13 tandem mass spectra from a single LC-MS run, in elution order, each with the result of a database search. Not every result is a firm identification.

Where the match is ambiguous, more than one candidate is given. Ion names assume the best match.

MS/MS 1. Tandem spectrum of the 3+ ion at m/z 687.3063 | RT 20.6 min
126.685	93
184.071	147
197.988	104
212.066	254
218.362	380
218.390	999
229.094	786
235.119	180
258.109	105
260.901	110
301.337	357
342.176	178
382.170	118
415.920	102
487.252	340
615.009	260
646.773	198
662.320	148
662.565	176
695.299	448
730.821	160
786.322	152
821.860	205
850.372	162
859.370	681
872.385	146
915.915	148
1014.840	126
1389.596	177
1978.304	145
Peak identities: y_4 = 487.252, y_11²⁺ = 646.773, y_12 = 1389.596, y_12²⁺ = 695.299, y_13²⁺ = 730.821, y_16²⁺ = 859.370, y_17²⁺ = 915.915, b_2 = 229.094, b_3 = 342.176, y_15-H2O²⁺ = 821.860, y_16-H2O²⁺ = 850.372, b_2-NH3 = 212.066, b_4-NH3 = 382.170, PH internal = 235.119, GAE internal = 258.109
Ranked matches:
1. NNLGAEAPHQNGECHPNEK picked at isotope +1 (prob. 0.90)
Chemical formula: C83H127N29O31S

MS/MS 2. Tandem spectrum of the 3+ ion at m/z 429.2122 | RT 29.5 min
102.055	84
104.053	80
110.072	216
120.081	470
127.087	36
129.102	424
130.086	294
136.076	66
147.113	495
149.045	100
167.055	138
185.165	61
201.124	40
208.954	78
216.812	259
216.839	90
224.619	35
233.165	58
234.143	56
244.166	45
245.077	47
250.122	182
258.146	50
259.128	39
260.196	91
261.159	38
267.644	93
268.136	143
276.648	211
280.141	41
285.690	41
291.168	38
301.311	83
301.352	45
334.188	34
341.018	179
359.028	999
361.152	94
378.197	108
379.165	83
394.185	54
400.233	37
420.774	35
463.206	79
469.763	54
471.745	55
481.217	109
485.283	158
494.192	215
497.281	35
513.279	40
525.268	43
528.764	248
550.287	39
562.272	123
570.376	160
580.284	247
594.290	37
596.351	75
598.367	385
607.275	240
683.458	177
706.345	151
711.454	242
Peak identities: y_1 = 147.113, y_2 = 250.122, y_3 = 379.165, y_4 = 494.192, y_5 = 607.275, y_6 = 706.345, b_3 = 280.141, b_4 = 394.185, b_5 = 481.217, b_6 = 580.284, y_1-H2O = 129.102, y_1-NH3 = 130.086, y_3-H2O = 361.152, b_5-H2O = 463.206, b_6-H2O = 562.272, Imm-E = 102.055, Imm-H = 110.072
Ranked matches:
1. AAHNSVVIDECK (prob. 0.99)
Chemical formula: C53H88N16O19S
Precursor mass error: +1.2 ppm

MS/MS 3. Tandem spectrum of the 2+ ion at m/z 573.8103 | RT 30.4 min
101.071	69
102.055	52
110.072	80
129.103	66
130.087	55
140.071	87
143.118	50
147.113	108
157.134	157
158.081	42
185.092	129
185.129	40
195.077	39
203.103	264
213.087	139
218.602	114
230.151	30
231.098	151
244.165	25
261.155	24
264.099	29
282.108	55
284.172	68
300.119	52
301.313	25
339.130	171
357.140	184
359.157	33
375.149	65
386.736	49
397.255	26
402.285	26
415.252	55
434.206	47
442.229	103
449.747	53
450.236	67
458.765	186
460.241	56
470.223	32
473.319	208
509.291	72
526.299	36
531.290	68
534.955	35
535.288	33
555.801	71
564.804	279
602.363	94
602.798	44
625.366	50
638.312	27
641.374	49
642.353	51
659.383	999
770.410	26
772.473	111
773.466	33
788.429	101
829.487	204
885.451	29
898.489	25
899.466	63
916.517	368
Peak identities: y_1 = 147.113, y_3 = 402.285, y_4 = 473.319, y_5 = 602.363, y_6 = 659.383, y_7 = 772.473, y_7²⁺ = 386.736, y_8 = 829.487, y_8²⁺ = 415.252, y_9 = 916.517, y_9²⁺ = 458.765, y_10²⁺ = 509.291, b_2 = 231.098, b_4 = 375.149, y_1-H2O = 129.103, y_1-NH3 = 130.087, y_6-H2O = 641.374, y_6-NH3 = 642.353, b_2-H2O = 213.087, b_3-H2O = 300.119, b_4-H2O = 357.140, b_5-H2O = 470.223, a_1 = 102.055, a_2 = 203.103, p-H2O²⁺ = 564.804
Ranked matches:
1. ETSGIGEARVK (prob. 0.99)
Chemical formula: C47H83N15O18
Precursor mass error: +1.7 ppm

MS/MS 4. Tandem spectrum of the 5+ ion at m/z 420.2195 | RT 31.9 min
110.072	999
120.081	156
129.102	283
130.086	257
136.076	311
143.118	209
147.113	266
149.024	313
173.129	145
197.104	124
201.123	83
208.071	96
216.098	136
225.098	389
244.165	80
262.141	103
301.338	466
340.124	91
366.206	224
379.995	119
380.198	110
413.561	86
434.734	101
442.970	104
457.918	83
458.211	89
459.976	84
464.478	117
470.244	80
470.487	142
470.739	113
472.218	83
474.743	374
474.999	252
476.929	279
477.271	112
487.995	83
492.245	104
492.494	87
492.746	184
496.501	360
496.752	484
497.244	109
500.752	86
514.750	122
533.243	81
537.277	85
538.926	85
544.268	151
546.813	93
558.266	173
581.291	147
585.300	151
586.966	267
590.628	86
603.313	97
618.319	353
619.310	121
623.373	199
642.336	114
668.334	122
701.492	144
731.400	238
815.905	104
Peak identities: y_1 = 147.113, y_2 = 262.141, y_5 = 618.319, y_6 = 731.400, y_6²⁺ = 366.206, y_7²⁺ = 434.734, y_11³⁺ = 457.918, y_12³⁺ = 476.929, y_15³⁺ = 586.966, y_16⁵⁺ = 379.995, b_2 = 201.123, b_10²⁺ = 558.266, y_1-H2O = 129.102, y_1-NH3 = 130.086, y_10-NH3²⁺ = 642.336, a_2 = 173.129, SHD internal = 340.124, Imm-H = 110.072, Imm-Y = 136.076, y_16⁵⁺ isotope = 380.198
Ranked matches:
1. LSHDNTGARYLHLAREDK picked at isotope +1 (prob. 0.99)
Chemical formula: C89H142N30O29

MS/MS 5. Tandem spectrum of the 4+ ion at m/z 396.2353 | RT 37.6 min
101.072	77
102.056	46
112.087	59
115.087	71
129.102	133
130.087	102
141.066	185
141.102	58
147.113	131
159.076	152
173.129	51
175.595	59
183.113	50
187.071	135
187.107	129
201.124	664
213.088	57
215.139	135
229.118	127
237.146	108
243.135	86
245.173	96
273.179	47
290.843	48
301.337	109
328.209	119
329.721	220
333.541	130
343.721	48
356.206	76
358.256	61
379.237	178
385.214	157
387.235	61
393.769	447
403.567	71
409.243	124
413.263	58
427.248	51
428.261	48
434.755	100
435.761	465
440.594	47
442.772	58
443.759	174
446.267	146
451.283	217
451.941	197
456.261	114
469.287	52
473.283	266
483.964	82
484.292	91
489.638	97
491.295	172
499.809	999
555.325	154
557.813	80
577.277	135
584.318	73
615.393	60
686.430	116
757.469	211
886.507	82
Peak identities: y_1 = 147.113, y_3 = 385.214, y_4 = 456.261, y_5 = 555.325, y_8²⁺ = 434.755, y_9²⁺ = 491.295, y_1-H2O = 129.102, y_1-NH3 = 130.087, Imm-R-NH3 = 112.087
Ranked matches:
1. CILNRIKANVAHTK picked at isotope +1 (prob. 0.70)
2. something else (prob. 0.30)

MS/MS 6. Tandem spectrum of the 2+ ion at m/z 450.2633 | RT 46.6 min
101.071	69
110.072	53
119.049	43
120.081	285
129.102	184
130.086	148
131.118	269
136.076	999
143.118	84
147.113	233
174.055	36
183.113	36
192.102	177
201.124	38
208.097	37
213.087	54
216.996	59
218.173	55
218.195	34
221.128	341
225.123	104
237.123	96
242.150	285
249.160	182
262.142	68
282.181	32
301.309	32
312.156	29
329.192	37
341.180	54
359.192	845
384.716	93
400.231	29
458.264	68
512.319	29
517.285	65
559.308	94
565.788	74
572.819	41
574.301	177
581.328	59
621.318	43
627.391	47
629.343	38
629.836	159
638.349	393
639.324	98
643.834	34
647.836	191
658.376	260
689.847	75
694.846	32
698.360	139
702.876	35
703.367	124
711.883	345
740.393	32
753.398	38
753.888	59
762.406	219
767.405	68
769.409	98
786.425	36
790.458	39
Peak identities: y_1 = 147.113, y_2 = 262.142, y_3 = 359.192, y_4 = 458.264, y_5 = 559.308, y_6 = 658.376, b_2 = 242.150, y_1-H2O = 129.102, y_1-NH3 = 130.086, y_3-H2O = 341.180, y_7-NH3 = 769.409, y_7-H2O²⁺ = 384.716, b_2-NH3 = 225.123, VPD internal = 312.156, Imm-Q = 101.071
Ranked matches:
1. LQVTVPDK (prob. 0.99)
Chemical formula: C40H70N10O13
Precursor mass error: -0.4 ppm

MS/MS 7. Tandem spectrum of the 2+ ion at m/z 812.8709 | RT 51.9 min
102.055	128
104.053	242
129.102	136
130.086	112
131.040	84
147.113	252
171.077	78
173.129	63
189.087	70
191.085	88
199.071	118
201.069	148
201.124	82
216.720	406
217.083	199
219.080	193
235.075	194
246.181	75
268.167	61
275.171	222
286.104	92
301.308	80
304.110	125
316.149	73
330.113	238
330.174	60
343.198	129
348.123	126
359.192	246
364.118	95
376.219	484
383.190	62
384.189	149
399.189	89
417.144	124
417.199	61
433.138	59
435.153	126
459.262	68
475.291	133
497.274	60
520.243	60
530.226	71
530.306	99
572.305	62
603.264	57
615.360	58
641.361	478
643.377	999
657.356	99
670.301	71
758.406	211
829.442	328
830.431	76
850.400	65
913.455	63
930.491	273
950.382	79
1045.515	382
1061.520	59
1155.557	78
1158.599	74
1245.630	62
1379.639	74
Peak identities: none made
Ranked matches: unidentified

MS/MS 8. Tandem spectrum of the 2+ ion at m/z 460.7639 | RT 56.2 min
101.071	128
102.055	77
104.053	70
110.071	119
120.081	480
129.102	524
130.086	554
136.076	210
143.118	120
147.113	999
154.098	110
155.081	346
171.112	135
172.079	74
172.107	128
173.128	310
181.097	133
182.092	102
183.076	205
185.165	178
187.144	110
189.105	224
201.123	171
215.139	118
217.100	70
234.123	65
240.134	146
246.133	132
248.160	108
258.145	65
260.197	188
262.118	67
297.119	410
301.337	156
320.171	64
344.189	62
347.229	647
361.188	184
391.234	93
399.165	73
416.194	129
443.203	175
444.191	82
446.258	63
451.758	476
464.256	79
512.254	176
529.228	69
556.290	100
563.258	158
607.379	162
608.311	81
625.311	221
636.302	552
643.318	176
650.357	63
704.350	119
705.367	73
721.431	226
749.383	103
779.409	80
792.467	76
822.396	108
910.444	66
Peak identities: y_1 = 147.113, y_2 = 260.197, y_3 = 347.229, y_5 = 607.379, y_6 = 721.431, y_7 = 792.467, y_1-H2O = 129.102, y_1-NH3 = 130.086, b_2-H2O = 182.092, b_2-NH3 = 183.076, b_3-NH3 = 297.119, b_4-H2O = 443.203, b_4-NH3 = 444.191, b_5-H2O = 556.290, b_6-H2O = 643.318, a_1 = 101.071, a_2 = 172.107, p-H2O²⁺ = 451.758, IS-CO internal = 173.128, IS internal = 201.123, NF-CO internal = 234.123, NF internal = 262.118, Imm-F = 120.081
Ranked matches:
1. QANFISIK (prob. 0.99)
Chemical formula: C42H69N11O12
Precursor mass error: +0.6 ppm

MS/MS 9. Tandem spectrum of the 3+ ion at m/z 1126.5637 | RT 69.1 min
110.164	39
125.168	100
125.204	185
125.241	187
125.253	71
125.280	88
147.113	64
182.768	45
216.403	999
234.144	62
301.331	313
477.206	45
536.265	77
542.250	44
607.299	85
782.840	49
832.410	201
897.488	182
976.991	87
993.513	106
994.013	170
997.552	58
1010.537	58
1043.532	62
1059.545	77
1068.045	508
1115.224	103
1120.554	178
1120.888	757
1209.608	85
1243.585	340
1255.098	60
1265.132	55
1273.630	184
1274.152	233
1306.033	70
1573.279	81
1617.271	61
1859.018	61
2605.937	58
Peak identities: y_1 = 147.113, y_2 = 234.144, y_6 = 536.265, y_7 = 607.299, y_9 = 832.410, y_13 = 1243.585, y_19²⁺ = 976.991, y_24²⁺ = 1255.098, b_8 = 997.552, b_15²⁺ = 897.488, b_17²⁺ = 1010.537, b_18²⁺ = 1068.045, b_21²⁺ = 1209.608, b_22²⁺ = 1273.630, b_18-NH3²⁺ = 1059.545, b_22-NH3²⁺ = 1265.132, p-H2O³⁺ = 1120.554, p-NH3³⁺ = 1120.888
Ranked matches:
1. QRLQVMIQPSEDIVRPEN[Deamidated]GPEQPQAGSSASK (prob. 0.90)
Chemical formula: C141H233N43O51S
Precursor mass error: +0.3 ppm

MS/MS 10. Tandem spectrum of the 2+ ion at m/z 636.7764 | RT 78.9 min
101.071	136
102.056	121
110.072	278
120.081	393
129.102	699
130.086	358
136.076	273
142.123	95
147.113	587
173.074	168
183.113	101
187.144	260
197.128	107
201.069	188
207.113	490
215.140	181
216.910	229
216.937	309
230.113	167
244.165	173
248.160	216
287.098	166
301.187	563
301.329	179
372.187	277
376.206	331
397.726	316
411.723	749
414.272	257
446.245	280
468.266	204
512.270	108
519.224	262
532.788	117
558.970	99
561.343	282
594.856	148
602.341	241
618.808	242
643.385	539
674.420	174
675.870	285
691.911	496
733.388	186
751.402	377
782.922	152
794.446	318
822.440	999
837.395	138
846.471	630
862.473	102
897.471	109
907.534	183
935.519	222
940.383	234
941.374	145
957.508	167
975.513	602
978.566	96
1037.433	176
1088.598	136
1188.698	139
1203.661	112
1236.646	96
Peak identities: y_1 = 147.113, y_4 = 446.245, y_7 = 837.395, y_8 = 940.383, y_9 = 1037.433, y_9²⁺ = 519.224, y_1-H2O = 129.102, y_1-NH3 = 130.086, a_2 = 207.113, Imm-E = 102.056, Imm-F = 120.081
Ranked matches:
1. SFPCFDEPAMK picked at isotope +1 (prob. 0.85)
2. something else (prob. 0.15)
Chemical formula: C57H82N12O17S2

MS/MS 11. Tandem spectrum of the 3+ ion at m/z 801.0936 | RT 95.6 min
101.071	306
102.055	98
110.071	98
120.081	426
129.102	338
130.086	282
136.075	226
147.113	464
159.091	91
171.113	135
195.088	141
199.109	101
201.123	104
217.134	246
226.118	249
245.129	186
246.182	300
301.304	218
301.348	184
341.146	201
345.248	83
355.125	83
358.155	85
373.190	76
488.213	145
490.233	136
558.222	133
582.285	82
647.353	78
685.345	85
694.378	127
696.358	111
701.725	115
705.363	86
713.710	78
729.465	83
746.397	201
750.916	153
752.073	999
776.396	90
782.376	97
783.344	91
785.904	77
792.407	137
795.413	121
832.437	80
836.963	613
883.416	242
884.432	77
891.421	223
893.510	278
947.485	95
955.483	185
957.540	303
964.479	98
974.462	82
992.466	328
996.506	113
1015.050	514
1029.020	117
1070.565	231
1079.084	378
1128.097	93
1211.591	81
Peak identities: y_1 = 147.113, y_2 = 246.182, y_3 = 345.248, y_8 = 832.437, y_13²⁺ = 694.378, y_14²⁺ = 750.916, y_16²⁺ = 836.963, y_17²⁺ = 893.510, y_18²⁺ = 957.540, y_19²⁺ = 1015.050, y_20²⁺ = 1079.084, y_21³⁺ = 752.073, b_2 = 245.129, b_3 = 373.190, b_4 = 488.213, b_18²⁺ = 964.479, b_19²⁺ = 1029.020, b_21²⁺ = 1128.097, y_1-H2O = 129.102, y_1-NH3 = 130.086, y_20-NH3²⁺ = 1070.565, b_7-H2O = 782.376, b_8-H2O = 883.416, b_8-NH3 = 884.432, b_9-H2O = 996.506, b_18-H2O²⁺ = 955.483, a_2 = 217.134, p-NH3³⁺ = 795.413, PQ internal = 226.118, PQD internal = 341.146, PQDQL internal = 582.285, Imm-Q = 101.071, Imm-E = 102.055, Imm-F = 120.081
Ranked matches:
1. FPQDQLATLTGRIQEAGTEVVK (prob. 0.99)
Chemical formula: C105H173N29O35
Precursor mass error: -2.5 ppm

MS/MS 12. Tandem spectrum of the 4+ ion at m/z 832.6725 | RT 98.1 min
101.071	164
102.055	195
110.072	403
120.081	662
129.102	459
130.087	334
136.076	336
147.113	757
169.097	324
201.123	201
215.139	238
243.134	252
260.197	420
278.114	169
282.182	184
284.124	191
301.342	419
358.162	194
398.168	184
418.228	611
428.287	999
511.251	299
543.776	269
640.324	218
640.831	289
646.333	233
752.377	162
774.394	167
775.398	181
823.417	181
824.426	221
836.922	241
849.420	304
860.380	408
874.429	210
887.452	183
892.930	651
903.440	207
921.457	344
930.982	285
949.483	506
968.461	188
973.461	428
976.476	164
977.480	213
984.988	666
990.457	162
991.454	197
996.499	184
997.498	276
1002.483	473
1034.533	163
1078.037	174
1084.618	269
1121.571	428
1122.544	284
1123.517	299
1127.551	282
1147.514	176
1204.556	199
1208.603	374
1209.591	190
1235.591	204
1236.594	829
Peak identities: y_1 = 147.113, y_2 = 260.197, y_15²⁺ = 849.420, y_16²⁺ = 892.930, y_17²⁺ = 949.483, y_18²⁺ = 984.988, y_19²⁺ = 1034.533, y_20²⁺ = 1078.037, y_21²⁺ = 1121.571, b_4 = 398.168, b_5 = 511.251, b_8 = 860.380, b_9 = 973.461, y_1-H2O = 129.102, y_1-NH3 = 130.087, y_18-NH3²⁺ = 976.476, Imm-Q = 101.071, Imm-E = 102.055, Imm-H = 110.072, Imm-F = 120.081
Ranked matches:
1. PDGQISFDLLSSVALSGTNHEHDQPAHLTLK (prob. 0.90)
Chemical formula: C145H227N41O49
Precursor mass error: +2.3 ppm

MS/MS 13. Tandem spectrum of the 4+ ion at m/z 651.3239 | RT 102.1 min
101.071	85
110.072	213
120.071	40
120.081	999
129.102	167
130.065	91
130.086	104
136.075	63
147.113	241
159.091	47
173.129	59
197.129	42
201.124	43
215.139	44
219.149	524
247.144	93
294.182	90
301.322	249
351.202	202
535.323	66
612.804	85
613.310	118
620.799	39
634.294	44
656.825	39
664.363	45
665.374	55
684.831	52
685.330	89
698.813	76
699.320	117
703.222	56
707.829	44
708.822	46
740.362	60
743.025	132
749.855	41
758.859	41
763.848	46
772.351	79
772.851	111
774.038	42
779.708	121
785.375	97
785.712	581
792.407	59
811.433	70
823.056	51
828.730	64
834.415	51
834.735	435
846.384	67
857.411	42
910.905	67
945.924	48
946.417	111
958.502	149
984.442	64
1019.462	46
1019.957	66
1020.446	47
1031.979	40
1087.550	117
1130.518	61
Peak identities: y_1 = 147.113, y_2 = 294.182, y_3 = 351.202, y_5 = 535.323, y_6 = 664.363, y_7 = 811.433, y_8 = 958.502, y_9 = 1087.550, y_10²⁺ = 612.804, y_12²⁺ = 684.831, y_15²⁺ = 857.411, y_20³⁺ = 785.375, b_2 = 247.144, y_1-H2O = 129.102, y_1-NH3 = 130.086, a_2 = 219.149, Imm-Q = 101.071, Imm-H = 110.072, Imm-F = 120.081, y_10²⁺ isotope = 613.310, y_12²⁺ isotope = 685.330, y_20³⁺ isotope = 785.712
Ranked matches:
1. VFQERINCLEGSHEFFEAIGFK picked at isotope +2 (prob. 0.98)
Chemical formula: C119H174N30O34S

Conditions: In terms of species, the sample is from Mus musculus. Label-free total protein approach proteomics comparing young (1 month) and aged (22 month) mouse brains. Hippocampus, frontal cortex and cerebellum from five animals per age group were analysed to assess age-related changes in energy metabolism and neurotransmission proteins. Sample details: strain: C57BL/10J; extract: SDS lysate, MED FASP LysC and trypsin digest. The proteins had been digested by trypsin. MS instrument: Q Exactive HF | fragmentation: HCD.